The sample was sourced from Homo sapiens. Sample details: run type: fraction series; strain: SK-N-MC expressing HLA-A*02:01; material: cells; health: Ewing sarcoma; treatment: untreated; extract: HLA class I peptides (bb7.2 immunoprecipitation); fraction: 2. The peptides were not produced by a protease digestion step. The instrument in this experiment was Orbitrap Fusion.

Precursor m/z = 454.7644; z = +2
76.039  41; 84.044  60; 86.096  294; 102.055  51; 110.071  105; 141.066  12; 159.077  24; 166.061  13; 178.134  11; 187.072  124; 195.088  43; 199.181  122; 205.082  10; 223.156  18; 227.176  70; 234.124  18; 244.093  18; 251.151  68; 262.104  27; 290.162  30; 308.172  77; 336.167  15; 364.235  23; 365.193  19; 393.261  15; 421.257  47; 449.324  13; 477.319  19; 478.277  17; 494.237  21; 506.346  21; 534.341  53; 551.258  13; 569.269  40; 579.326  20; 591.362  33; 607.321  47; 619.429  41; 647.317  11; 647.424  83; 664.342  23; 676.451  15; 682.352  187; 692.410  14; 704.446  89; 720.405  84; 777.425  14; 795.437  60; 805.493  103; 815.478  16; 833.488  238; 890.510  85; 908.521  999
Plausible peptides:
1. LLLHGLGEG, probability 0.99
Mods: none
Formula: C41H69N11O12
Theoretical neutral mass: 907.5127 Da
Explained intensity: 87%
Backbone bonds with an ion: 8 of 8
Protein: Protein APCDD1 (APCDD1, Q8J025)
Position in protein: 16-24
Species: Homo sapiens
Residues whose order the peaks leave open: none
Labelled peaks:
m/z 76.039: y1
m/z 205.082: y2
m/z 262.104: y3
m/z 569.269: y6
m/z 682.352: y7
m/z 795.437: y8
m/z 227.176: b2
m/z 477.319: b4
m/z 534.341: b5
m/z 647.424: b6
m/z 704.446: b7
m/z 833.488: b8
m/z 187.072: y2-H2O
m/z 244.093: y3-H2O
m/z 551.258: y6-H2O
m/z 664.342: y7-H2O
m/z 777.425: y8-H2O
m/z 815.478: b8-H2O
m/z 199.181: a2
m/z 449.324: a4
m/z 506.346: a5
m/z 619.429: a6
m/z 676.451: a7
m/z 805.493: a8
m/z 908.521: p
m/z 195.088: HG internal
m/z 223.156: LH-CO internal
m/z 251.151: LH internal
m/z 308.172: LHG internal
m/z 364.235: LLH internal
m/z 365.193: HGLG internal
m/z 421.257: LLHG internal
m/z 84.044: imm E-H2O
m/z 86.096: imm L/I
m/z 102.055: imm E
m/z 110.071: imm H